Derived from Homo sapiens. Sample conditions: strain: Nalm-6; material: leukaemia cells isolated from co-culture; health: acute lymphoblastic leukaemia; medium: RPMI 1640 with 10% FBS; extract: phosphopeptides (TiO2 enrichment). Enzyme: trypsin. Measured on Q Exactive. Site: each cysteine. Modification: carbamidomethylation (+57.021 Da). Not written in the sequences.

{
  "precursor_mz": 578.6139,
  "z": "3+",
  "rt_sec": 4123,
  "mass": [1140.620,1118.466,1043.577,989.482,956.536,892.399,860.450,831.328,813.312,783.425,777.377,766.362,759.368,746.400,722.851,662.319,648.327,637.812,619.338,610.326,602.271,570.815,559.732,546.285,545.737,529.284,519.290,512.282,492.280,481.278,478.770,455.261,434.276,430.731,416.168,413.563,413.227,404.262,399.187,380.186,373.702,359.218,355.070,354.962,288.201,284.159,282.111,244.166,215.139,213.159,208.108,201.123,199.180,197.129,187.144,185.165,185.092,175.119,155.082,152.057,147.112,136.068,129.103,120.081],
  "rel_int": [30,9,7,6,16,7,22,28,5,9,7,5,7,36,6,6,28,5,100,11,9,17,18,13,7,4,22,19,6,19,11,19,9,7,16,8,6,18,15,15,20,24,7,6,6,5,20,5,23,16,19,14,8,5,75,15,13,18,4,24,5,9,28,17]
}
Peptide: TLS[+79.9663]DPPSPLPHGPPNK - 75%; alternatively T[+79.9663]LSDPPSPLPHGPPNK - 20%
Same sequence; the site is what is uncertain.
From protein: Arf-GAP with SH3 domain, ANK repeat and PH domain-containing protein 1 (ASAP1, Q9ULH1); Precursor neutral mass: 1732.820 Da
Labelled peaks for the first candidate: 129.103 y1-H2O, 147.112 y1, 155.082 int GP, 185.092 int PS, 187.144 a2, 197.129 b2-H2O, 215.139 b2, 284.159 b3-H3PO4, 373.702 y7²⁺, 399.187 b4-H3PO4, 455.261 y4, 478.770 y9²⁺, 492.280 int PPSPL, 512.282 y5, 570.815 y11²⁺, 610.326 y12-H2O²⁺, 619.338 y12²⁺, 746.400 y7, 777.377 b8-H3PO4, 956.536 y9, 1043.577 y10, 1140.620 y11